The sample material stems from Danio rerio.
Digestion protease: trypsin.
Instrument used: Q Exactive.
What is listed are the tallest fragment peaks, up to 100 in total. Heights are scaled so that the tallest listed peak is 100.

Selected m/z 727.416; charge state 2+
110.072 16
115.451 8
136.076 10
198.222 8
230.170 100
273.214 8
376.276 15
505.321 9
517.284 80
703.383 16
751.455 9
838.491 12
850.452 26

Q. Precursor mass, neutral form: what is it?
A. Subtract 1.00728 from the m/z and multiply the result by 2: 1452.817 Da.

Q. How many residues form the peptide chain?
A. Length: 9 residues.

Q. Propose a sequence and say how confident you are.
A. (+229.16)-ATDVSFVEK(+229.16) (high)

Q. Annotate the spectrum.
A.
230.170	whole tag
273.214	a1
376.276	y1
505.321	y2
517.284	b3
703.383	b5
751.455	y4
838.491	y5
850.452	b6

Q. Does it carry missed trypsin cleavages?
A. There are none.